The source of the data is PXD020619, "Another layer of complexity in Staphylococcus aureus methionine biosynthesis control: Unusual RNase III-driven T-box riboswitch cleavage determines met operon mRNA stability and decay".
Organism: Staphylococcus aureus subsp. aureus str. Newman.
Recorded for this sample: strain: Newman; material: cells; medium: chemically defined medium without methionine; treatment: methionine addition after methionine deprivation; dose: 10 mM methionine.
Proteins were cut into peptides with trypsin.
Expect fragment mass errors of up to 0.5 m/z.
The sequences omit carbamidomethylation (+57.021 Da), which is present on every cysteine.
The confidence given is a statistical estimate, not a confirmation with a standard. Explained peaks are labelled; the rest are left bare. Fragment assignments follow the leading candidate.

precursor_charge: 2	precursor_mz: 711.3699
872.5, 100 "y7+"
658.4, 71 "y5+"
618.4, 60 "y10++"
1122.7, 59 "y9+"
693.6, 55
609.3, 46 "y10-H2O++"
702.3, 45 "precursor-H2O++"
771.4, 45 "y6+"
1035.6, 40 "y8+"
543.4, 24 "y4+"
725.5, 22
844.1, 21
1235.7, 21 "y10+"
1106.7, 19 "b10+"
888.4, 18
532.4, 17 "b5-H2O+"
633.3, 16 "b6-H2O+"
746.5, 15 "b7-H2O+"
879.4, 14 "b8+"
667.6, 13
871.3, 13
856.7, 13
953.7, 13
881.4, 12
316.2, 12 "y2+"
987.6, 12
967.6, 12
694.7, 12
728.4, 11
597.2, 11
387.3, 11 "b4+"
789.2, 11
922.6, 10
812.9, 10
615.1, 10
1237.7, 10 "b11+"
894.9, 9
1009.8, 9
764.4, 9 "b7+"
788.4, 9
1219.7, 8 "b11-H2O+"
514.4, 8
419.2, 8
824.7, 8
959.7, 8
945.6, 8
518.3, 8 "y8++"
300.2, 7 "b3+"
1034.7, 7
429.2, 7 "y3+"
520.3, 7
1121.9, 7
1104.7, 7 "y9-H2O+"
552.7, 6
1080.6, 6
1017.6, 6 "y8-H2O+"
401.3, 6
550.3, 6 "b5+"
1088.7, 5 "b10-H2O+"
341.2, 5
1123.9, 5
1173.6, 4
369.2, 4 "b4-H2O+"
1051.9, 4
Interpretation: SVLSYTLDNIMR(+10), probability 99%
Modifications: a heavy SILAC label on R12; Chemical formula: C55[13C]6H102N12[15N]4O20S; Precursor error: -0.5 ppm; Matched intensity: 63%; Bonds covered: 10 of 11; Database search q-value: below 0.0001; Protein's organism: Staphylococcus aureus; Measured neutral mass: 1420.725 Da; Order not shown by the fragments: S1-V2